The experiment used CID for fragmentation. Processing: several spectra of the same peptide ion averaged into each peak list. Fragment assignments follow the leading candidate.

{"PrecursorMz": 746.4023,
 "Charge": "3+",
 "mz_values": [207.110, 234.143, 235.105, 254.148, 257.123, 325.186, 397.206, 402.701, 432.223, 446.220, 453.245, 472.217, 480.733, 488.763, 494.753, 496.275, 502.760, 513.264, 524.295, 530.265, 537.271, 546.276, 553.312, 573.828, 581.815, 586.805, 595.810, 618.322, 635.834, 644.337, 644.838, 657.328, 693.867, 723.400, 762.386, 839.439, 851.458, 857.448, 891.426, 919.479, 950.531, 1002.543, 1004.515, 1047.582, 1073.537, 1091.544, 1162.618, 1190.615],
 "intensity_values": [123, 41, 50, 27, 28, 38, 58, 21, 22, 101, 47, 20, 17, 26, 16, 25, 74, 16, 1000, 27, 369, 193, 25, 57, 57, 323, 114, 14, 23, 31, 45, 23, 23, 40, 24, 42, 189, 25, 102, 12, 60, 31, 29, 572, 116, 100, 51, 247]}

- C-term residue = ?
  Lysine [K].

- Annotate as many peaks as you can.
  234.143 = y2, 397.206 = y3, 496.275 = y4, 723.400 = y6, 851.458 = y8, 950.531 = y9, 1047.582 = y10, 524.295 = y10²⁺, 573.828 = y11²⁺, 235.105 = b2, 762.386 = b7, 891.426 = b8, 446.220 = b8²⁺, 1004.515 = b9, 502.760 = b9²⁺, 1091.544 = b10, 546.276 = b10²⁺, 1190.615 = b11, 595.810 = b11²⁺, 644.337 = b12²⁺, 693.867 = b13²⁺, 1073.537 = b10-H2O, 537.271 = b10-H2O²⁺, 586.805 = b11-H2O²⁺, 207.110 = a2, 1162.618 = a11, 254.148 = int. PVG, 257.123 = int. GAQ, 325.186 = int. PVGA, 453.245 = int. PVGAQ, 644.838 = b12²⁺ isotope

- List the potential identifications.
    SFGSNRIEISVPVGAQVVYSK (0.99)